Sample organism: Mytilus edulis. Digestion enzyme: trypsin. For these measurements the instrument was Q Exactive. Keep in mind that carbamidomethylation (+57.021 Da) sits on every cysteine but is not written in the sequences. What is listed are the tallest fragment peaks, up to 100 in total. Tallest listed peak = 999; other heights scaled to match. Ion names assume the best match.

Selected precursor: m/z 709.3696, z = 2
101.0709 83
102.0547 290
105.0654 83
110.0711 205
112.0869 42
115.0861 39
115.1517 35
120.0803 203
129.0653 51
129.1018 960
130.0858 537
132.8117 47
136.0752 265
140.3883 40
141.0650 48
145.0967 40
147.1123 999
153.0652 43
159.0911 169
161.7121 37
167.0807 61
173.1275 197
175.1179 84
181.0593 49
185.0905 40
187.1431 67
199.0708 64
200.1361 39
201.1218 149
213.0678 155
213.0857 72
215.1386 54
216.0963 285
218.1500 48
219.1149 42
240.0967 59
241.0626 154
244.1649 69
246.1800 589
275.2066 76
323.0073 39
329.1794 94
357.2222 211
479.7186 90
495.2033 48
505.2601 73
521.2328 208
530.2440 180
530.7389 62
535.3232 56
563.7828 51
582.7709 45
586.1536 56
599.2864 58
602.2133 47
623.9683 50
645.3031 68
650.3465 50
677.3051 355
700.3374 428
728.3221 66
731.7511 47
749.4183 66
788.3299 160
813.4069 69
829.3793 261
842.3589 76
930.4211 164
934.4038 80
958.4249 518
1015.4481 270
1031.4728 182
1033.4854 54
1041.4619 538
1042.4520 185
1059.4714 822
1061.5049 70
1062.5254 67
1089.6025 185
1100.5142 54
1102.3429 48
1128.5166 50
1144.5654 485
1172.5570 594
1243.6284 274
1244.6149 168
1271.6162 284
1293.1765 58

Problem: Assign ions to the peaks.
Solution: {"147.11": "y1", "246.18": "y2", "1061.50": "y9", "201.12": "b2", "357.22": "b3", "700.34": "b6", "829.38": "b7", "958.42": "b8", "479.72": "b8++", "1059.47": "b9", "530.24": "b9++", "1172.56": "b10", "1271.62": "b11", "129.10": "y1-H2O", "130.09": "y1-NH3", "1041.46": "b9-H2O", "1042.45": "b9-NH3", "521.23": "b9-H2O++", "173.13": "a2", "1031.47": "a9", "1144.57": "a10", "1243.63": "a11", "187.14": "internal TI-CO", "215.14": "internal TI", "602.21": "internal PMDEE", "102.05": "immonium E", "112.09": "immonium R-NH3"}

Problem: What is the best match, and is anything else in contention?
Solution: SIRPMDEETIVK, probability 0.99

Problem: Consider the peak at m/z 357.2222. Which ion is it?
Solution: m/z 357.2222 is due to b3, that is, the first 3 residues (SIR), charge 1+.